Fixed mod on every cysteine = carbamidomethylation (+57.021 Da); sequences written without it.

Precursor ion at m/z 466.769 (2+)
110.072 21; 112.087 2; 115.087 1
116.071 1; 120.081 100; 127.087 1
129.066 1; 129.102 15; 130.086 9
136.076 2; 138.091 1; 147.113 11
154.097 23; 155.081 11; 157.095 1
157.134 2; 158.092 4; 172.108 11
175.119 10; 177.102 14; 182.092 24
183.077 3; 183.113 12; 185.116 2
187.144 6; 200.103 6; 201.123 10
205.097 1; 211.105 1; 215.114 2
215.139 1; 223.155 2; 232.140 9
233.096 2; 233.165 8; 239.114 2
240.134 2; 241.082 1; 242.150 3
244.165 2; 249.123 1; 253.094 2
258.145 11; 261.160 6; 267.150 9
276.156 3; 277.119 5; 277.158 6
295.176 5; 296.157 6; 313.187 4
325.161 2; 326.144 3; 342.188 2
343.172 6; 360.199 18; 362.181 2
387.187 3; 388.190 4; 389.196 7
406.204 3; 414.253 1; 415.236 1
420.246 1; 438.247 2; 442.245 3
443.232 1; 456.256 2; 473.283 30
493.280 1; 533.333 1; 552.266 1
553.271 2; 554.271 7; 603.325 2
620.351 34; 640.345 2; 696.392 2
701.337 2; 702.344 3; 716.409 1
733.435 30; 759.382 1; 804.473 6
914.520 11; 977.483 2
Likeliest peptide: QALFLQGR [high]
Formula: C42H69N13O11 | Share of listed intensity explained: 56% | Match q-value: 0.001 | Observed mass: 931.523 Da
Identified fragments:
112.087 immonium R-NH3
120.081 immonium F
158.092 y1-NH3
172.108 a2
175.119 y1
182.092 b2-H2O
183.077 b2-NH3
200.103 b2
215.114 y2-NH3
232.140 y2
233.165 int(LF-CO)
242.150 int(LQ)
261.160 int(LF)
295.176 b3-H2O
296.157 b3-NH3
313.187 b3
342.188 y3-H2O
343.172 y3-NH3
360.199 y3
442.245 b4-H2O
443.232 b4-NH3
456.256 y4-NH3
473.283 y4
603.325 y5-NH3
620.351 y5
716.409 y6-NH3
733.435 y6
804.473 y7

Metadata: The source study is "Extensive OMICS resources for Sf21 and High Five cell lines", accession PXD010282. The study's record names Spodoptera frugiperda and Trichoplusia ni. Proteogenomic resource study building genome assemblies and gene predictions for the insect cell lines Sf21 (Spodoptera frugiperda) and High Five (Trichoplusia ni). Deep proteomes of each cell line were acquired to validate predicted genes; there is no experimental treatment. The sample: strain: Sf21; material: cells; extract: tryptic peptides, high pH reversed-phase prefractionated; method: MaxQuant Andromeda peak list, HCD FTMS. Digestion enzyme: trypsin. Note that fragments of known charge are reported as if singly charged.